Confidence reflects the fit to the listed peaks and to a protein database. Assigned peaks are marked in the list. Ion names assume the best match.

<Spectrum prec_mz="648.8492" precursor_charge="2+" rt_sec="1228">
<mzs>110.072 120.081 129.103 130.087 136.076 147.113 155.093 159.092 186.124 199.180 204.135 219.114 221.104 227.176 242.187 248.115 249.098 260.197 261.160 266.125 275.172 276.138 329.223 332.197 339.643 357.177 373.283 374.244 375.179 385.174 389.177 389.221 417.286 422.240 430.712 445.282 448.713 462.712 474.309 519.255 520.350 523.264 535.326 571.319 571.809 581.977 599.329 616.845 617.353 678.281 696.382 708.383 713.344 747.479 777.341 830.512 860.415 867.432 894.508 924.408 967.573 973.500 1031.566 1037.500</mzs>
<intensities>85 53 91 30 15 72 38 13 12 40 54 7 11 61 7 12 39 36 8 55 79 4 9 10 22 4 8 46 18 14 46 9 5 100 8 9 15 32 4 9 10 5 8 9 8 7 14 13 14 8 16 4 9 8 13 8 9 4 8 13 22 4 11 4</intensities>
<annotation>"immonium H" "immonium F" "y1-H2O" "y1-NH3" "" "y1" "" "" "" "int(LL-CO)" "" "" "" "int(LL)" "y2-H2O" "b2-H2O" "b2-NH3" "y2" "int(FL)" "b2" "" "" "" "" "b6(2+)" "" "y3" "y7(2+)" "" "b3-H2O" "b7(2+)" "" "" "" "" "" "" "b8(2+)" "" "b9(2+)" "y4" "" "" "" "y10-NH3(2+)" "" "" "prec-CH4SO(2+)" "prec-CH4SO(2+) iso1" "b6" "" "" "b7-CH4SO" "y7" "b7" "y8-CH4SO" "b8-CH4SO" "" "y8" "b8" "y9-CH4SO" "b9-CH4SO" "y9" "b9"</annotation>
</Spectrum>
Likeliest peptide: HQHM[Oxidation]GAVFLLK - 0.99
Modifications: oxidation on M4
Theoretical neutral mass: 1295.6809 Da
Explained intensity: 65%
Protein: Integrin alpha-3 (Itga3, Q62470)
Organism: Mus musculus
Neutral mass: 1295.684 Da
Stretches of unproven order: H1-Q2, G5-A6

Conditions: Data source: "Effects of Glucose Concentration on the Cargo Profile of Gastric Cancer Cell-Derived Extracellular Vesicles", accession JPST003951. Biological source: Mus musculus. The study asks how glucose availability shapes the cargo of extracellular vesicles released by gastric cancer cells. GAN-KP mouse gastric cancer cells were cultured in normal glucose, high glucose or long-term high glucose (a model of chronic diabetes), and EVs from the conditioned media were profiled by proteomics and transcriptomics. Recorded for this sample: strain: GAN-KP gastric cancer cells; material: extracellular vesicles from conditioned medium. The proteins had been digested by trypsin. Instrument | Q Exactive.